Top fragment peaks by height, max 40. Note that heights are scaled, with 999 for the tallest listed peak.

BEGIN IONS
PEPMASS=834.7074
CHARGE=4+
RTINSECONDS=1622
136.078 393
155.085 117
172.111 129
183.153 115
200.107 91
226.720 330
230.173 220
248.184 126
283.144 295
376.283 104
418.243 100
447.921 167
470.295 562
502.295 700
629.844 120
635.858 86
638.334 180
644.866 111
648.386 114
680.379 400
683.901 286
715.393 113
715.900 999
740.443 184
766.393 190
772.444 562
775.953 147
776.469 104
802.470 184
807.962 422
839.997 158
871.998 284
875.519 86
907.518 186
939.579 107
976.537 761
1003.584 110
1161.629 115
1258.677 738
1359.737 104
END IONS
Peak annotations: 418.243 = y4; 638.334 = y6 +GY; 766.393 = y7 +Q; 976.537 = y9 +PI; 1161.629 = y11 +GQ; 1258.677 = y12 +P; 629.844 = y12²⁺; 1003.584 = b5; 502.295 = b5²⁺; 644.866 = b8²⁺ +PST; 1359.737 = b9 +A; 680.379 = b9²⁺; 715.900 = b10²⁺ +A; 772.444 = b11²⁺ +L; 807.962 = b12²⁺ +A; 871.998 = b13²⁺ +Q; 907.518 = b14²⁺ +A; 172.111 = y3-H2O²⁺; 939.579 = b5-CH4SO; 635.858 = b8-H2O²⁺; 155.085 = int PG; 200.107 = int AQ; 283.144 = int PGQ; 136.078 = immonium Y; 230.173 = tag ion
Peptide matches:
1. [+229.1629]-M[+15.9949]GK[+229.1629]PDPSTAALAQAYTPGQPIQGYGVSR: 0.99
Mods: a TMT 6/10/11-plex tag on the N-terminus, oxidation on M1 and a TMT 6/10/11-plex tag on K3
Error: +18.6 ppm
Matched intensity: 73%
Bond coverage: 14 of 27
Order not fixed by the main ion series: M1-D5, P6-T8, Y15-T16, G18-Q19, P20-I21, G23-Y24, G25-R28

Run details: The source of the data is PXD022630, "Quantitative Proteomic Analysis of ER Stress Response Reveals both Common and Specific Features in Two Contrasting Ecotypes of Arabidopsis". Organism: Arabidopsis thaliana. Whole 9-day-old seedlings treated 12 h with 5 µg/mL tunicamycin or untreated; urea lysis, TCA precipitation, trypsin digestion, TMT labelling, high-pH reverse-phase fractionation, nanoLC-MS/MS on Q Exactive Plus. Experimental condition: material: whole seedlings. Enzymatic digestion was performed using trypsin. MS2 fragmentation method: HCD.